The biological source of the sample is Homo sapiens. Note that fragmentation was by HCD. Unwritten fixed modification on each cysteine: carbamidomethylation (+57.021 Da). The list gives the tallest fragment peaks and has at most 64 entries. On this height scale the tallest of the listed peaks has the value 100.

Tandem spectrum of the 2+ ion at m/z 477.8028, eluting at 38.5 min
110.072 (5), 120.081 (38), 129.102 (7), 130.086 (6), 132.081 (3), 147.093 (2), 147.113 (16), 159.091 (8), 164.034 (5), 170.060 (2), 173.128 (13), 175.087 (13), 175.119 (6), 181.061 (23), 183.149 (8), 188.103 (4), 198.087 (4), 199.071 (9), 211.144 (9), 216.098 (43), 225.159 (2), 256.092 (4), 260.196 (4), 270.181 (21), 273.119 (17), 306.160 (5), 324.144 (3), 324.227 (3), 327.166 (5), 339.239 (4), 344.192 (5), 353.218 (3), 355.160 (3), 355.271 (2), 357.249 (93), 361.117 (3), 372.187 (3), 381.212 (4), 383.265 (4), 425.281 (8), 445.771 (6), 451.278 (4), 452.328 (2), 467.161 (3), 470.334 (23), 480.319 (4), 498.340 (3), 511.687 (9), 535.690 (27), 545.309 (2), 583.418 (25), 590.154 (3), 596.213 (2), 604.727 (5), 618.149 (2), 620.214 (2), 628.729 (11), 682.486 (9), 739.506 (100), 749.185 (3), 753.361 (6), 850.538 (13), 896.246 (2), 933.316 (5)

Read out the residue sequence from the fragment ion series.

The precursor appears at m/z 477.8028 with charge 2+; its neutral mass is 953.591 Da.

Starting from water plus a proton (19.018), the y series reads from the C-terminus:
y1 147.113: +128.095 = K
y2 260.196: +113.083 = L/I
y3 357.249: +97.053 = P
y4 470.334: +113.085 = L/I
y5 583.418: +113.084 = L/I
y6 682.486: +99.068 = V
y7 739.506: +57.020 = G
From the last y ion to the intact peptide (MH+): 215.09 = tentatively N + T, or Q + S, order unknown

From a start of one proton (1.007), the b ions read from the N-terminal end:
b2 216.098: +215.091 = tentatively N + T, or Q + S, order unknown
b3 273.119: +57.021 = G
b4 372.187: +99.068 = V

Reading, N- to C-terminus: {215.091}GVLLPLK (unresolved stretches are given as masses). Mass does not tell L from I, so L stands for either.

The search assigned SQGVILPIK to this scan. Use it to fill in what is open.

215.091 Da is SQ, whose residues add up to 215.091.
Peptide mass: 953.591 Da (calculated).

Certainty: almost certain, 99%
Fragment matches:
147.113  y1
260.196  y2
357.249  y3
470.334  y4
583.418  y5
682.486  y6
739.506  y7
216.098  b2
273.119  b3
372.187  b4
129.102  y1-H2O
130.086  y1-NH3
339.239  y3-H2O
850.538  y8-NH3
198.087  b2-H2O
199.071  b2-NH3
256.092  b3-NH3
355.160  b4-NH3
188.103  a2
344.192  a4
183.149  internal-LP-CO
211.144  internal-LP
270.181  internal-GVI
324.227  internal-ILP
383.265  internal-GVIL